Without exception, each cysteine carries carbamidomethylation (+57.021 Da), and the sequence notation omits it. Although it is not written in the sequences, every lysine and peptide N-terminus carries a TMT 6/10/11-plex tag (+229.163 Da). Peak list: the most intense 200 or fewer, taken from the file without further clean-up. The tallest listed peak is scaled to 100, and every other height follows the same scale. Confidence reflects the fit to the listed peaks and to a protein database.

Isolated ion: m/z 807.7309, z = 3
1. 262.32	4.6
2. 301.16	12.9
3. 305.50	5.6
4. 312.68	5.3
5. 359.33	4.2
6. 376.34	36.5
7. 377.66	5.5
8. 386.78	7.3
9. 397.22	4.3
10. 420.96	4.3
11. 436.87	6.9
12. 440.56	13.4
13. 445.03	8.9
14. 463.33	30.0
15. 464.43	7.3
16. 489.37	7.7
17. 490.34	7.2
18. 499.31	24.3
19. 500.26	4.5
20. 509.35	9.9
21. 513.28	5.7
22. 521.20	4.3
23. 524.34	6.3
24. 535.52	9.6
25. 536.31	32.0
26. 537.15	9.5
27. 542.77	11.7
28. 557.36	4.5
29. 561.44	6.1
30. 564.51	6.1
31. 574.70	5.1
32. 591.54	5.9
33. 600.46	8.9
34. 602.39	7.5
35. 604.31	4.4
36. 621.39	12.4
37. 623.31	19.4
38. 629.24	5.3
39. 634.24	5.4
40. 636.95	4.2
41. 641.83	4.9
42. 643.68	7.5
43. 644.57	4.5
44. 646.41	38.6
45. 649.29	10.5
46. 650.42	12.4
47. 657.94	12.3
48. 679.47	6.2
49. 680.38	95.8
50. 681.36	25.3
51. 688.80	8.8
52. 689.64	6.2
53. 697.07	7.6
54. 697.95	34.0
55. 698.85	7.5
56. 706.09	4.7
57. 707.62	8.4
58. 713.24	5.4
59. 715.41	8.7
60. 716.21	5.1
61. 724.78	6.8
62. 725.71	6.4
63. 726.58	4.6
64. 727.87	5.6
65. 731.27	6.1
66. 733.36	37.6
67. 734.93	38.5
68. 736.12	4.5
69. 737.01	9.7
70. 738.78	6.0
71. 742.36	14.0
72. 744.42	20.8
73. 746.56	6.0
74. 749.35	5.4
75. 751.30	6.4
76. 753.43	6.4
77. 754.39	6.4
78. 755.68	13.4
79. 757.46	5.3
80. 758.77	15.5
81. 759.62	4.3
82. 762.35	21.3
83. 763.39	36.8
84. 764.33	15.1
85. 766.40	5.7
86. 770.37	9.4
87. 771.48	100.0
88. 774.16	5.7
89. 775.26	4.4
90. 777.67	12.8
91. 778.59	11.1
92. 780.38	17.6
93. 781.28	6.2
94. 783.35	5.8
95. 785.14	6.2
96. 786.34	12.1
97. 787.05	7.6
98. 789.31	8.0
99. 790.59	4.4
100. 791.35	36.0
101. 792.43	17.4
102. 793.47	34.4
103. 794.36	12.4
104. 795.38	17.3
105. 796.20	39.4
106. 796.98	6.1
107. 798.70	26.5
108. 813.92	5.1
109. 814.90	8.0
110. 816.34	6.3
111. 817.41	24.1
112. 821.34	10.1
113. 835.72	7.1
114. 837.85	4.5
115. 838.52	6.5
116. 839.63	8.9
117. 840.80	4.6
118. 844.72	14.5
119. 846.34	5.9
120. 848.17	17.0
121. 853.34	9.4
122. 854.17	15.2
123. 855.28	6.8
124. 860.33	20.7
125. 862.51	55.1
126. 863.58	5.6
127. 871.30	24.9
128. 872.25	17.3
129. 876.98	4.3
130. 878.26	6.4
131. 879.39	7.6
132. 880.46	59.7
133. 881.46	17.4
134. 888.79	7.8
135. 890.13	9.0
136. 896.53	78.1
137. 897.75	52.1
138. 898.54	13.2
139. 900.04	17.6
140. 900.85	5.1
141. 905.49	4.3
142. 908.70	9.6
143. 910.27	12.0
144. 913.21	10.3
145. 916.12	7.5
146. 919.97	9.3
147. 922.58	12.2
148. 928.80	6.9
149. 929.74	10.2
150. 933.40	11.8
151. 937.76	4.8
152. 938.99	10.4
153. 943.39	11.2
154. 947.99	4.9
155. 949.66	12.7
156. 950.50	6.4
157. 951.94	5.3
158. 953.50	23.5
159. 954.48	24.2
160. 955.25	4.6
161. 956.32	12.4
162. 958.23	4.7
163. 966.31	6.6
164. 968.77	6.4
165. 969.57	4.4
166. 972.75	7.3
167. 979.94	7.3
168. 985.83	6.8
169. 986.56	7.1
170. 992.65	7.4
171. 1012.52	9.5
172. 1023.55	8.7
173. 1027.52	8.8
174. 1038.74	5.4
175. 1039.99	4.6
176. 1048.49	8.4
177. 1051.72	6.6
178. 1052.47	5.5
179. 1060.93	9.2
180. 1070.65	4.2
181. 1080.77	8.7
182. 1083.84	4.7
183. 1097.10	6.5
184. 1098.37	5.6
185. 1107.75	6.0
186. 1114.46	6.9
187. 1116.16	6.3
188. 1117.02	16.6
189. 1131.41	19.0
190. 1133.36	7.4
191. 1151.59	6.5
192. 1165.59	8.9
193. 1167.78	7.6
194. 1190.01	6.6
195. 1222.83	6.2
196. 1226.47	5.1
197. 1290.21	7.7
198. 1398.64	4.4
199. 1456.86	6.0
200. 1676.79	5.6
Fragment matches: 376.34 (y1); 463.33 (y2); 623.31 (y3); 680.38 (y4); 793.47 (y5); 880.46 (y6); 1027.52 (y7); 542.77 (y8^2); 600.46 (y9^2); 734.93 (y12^2); 763.39 (y13^2); 1012.52 (y17^2); 1060.93 (y18^2); 301.16 (b1); 499.31 (b3); 646.41 (b4); 733.36 (b5); 896.53 (b6); 953.50 (b7); 1165.59 (b9); 697.95 (b12^2); 771.48 (b13^2); 900.04 (b16^2); 1023.55 (b18^2); 715.41 (b5-H2O); 688.80 (b12-H2O^2); 762.35 (b13-H2O^2); 862.51 (b15-H2O^2 or y6-H2O); 464.43 (y2 13C); 500.26 (b3 13C); 681.36 (y4 13C); 716.21 (b5-H2O 13C); 794.36 (y5 13C); 881.46 (y6 13C)
Best match: APTFSYGPDGN[Deamidated]GFSLGCSK (95%)
Chemical formula: C102[13C]8H163N23[15N]2O34S
Calculated monoisotopic mass: 2420.1724 Da
Explained intensity: 39%
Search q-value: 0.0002
Protein's organism: Homo sapiens
Observed mass: 2420.171 Da

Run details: The sample originates from Homo sapiens. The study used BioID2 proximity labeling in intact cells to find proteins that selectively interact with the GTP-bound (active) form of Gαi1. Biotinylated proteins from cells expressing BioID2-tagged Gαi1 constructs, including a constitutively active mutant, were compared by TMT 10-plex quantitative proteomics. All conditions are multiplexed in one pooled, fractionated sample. The digesting enzyme was trypsin. Instrument = Orbitrap Fusion; fragmentation = CID. Low-resolution MS/MS; allow 0.5 m/z on fragment masses.